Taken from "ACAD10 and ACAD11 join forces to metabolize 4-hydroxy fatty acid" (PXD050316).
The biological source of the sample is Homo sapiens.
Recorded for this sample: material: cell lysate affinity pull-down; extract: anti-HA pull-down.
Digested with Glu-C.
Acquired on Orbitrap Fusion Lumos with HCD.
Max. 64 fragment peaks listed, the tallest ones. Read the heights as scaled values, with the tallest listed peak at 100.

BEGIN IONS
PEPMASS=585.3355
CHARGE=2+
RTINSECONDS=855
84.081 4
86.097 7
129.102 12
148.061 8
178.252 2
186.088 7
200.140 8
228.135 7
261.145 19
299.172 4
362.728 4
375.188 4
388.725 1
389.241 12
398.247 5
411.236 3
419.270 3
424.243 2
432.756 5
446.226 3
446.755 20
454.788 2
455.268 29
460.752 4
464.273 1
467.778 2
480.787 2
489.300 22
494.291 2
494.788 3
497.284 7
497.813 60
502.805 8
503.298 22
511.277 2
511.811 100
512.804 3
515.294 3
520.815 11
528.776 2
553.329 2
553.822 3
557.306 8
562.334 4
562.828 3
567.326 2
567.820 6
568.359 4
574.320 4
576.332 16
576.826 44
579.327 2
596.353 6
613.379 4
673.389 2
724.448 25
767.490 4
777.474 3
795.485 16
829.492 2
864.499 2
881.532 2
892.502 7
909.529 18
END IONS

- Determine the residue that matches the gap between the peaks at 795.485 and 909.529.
  A difference of 114.044 is observed; it matches asparagine (N), residue mass 114.043.

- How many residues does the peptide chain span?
  Residues: 10.

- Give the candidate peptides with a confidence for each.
  [Gln->pyro-Glu]-QTKRVKANLE
Certainty: firm

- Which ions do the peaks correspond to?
  511.81 b9++, 576.83 precursor-NH3++, 455.27 b8++, 724.45 b6, 503.30 b9-NH3++, 446.76 b8-NH3++, 261.15 y2, 909.53 b8, 795.49 b7, 576.33 precursor-H2O++, 389.24 b7-H2O++, 520.82 y9-H2O++, 200.14 internal-KA, 148.06 y1, 502.81 b9-H2O++, 228.14 internal-NL, 86.10 immonium L/I, 892.50 b8-NH3, 186.09 internal-AN, 497.28 b4, 596.35 b5, 398.25 b7++, 767.49 a7, 299.17 internal-ANL, 574.32 y5, 362.73 b6++, 568.36 a5, 375.19 y3, 84.08 immonium K-NH3, 777.47 b7-H2O, 446.23 y4, 579.33 b5-NH3, 673.39 y6, 829.49 y7, 881.53 a8

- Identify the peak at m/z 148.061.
  The ion at m/z 148.061 is y1, corresponding to the last residue (E), charge 1+.

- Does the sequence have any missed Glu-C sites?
  No site was missed.